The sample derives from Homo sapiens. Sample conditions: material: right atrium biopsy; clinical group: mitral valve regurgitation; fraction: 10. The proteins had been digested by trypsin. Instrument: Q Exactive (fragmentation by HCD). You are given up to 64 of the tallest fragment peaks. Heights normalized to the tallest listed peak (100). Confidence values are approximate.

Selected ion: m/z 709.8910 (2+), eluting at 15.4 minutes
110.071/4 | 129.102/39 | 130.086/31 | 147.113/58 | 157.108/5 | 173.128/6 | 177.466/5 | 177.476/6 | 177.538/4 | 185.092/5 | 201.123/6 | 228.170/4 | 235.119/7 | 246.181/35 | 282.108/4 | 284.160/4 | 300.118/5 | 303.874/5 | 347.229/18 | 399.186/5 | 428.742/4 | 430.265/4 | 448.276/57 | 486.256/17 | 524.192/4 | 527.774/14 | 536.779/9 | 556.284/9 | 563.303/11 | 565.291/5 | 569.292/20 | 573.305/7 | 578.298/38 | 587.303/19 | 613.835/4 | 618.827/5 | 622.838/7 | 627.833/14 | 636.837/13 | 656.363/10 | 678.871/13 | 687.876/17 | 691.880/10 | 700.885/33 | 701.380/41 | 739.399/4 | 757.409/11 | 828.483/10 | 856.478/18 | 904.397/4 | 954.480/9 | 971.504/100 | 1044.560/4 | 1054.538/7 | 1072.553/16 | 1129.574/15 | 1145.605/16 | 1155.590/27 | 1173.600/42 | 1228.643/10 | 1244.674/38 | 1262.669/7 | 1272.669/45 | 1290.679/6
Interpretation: RKGWQTVDTTVK - high
PTMs: none | Elemental formula: C62H103N19O19 | Theoretical neutral mass: 1417.7678 Da | Mass error: -0.2 ppm | Intensity explained: 82% | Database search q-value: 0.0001 | Species: Homo sapiens | Order not fixed by the main ion series: K2-Q5
Assigned peaks:
* 971.504 = b8
* 147.113 = y1
* 448.276 = y4
* 1272.669 = b11
* 1173.600 = b10
* 701.380 = parent-NH3++
* 129.102 = y1-H2O
* 578.298 = b10-H2O++
* 1244.674 = a11
* 246.181 = y2
* 700.885 = parent-H2O++
* 130.086 = y1-NH3
* 1155.590 = b10-H2O
* 587.303 = b10++
* 856.478 = b7
* 347.229 = y3
* 486.256 = b8++
* 1072.553 = b9
* 1145.605 = a10
* 527.774 = b9-H2O++
* 627.833 = b11-H2O++
* 636.837 = b11++
* 757.409 = b6
* 563.303 = y5
* 656.363 = b5
* 828.483 = a7
* 954.480 = b8-NH3
* 536.779 = b9++
* 1262.669 = y11
* 622.838 = y11-H2O++
* 1054.538 = b9-H2O
* 173.128 = internal TV-CO
* 201.123 = internal TV
* 428.742 = b7++
* 739.399 = b6-H2O
* 228.170 = y2-H2O
* 430.265 = y4-H2O
* 1044.560 = a9